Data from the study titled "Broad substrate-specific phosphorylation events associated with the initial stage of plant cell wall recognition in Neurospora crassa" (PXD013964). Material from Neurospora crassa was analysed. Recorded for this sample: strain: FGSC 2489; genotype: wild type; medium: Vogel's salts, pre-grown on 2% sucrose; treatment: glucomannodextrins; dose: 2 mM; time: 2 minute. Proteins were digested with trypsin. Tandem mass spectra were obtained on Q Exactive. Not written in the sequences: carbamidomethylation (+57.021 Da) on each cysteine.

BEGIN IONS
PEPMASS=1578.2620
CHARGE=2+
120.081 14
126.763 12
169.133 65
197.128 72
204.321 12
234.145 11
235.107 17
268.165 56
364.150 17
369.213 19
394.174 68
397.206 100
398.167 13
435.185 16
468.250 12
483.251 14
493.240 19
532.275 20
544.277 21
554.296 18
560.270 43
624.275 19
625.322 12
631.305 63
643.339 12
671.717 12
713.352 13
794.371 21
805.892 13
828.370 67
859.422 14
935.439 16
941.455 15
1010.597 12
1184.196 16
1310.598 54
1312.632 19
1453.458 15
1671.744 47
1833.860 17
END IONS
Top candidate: EVFPVAEYAYTTIPTYPSGQIGFMVCSK
Confidence: 90%
Mods: only the fixed ones | Molecular formula: C146H215N31O43S2 | Error: +2.0 ppm | Intensity explained: 63% | Protein match: Spermidine synthase (spe-3, Q9Y8H7) | Neutral mass: 3154.509 Da
Peak annotations:
397.206: int PVAE
394.174: y3
828.370: y7
631.305: int PVAEYA
268.165: int PVA
1310.598: y12
1671.744: y15
560.270: int PVAEY
624.275: y5
493.240: y4
554.296: b5-18
364.150: int AEY
935.439: b8
435.185: int AEYA
941.455: y8
483.251: int PSGQI
120.081: immonium F
398.167: int YAY
625.322: b6-18
643.339: b6
234.145: y2